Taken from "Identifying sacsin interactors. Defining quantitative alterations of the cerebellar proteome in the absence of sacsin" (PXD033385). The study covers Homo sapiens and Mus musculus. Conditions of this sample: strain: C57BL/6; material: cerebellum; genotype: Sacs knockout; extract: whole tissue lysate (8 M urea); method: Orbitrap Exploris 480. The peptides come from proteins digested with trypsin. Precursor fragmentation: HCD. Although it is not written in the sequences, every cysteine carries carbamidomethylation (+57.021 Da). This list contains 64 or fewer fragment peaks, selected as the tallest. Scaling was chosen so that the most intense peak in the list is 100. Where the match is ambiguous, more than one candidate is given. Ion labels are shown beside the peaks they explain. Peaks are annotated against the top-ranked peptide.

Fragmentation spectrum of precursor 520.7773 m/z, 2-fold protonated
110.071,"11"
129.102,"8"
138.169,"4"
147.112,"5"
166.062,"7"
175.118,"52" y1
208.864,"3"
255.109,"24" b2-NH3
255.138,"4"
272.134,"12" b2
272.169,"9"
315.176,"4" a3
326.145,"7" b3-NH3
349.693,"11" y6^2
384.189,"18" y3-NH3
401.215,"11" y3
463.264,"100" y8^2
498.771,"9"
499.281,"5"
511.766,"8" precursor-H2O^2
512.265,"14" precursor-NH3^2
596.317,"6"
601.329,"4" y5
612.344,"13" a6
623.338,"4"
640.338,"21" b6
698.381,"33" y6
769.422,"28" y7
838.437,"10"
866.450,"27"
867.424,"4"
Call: DRAPTVPER
Conf.: 99%
PTMs: none
Monoisotopic mass: 1039.5411 Da
Explained intensity: 76%
Bond coverage: 6 of 8
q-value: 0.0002
Organism: Mus musculus
Observed mass: 1039.540 Da
Order not shown by the fragments: T5-V6, P7-E8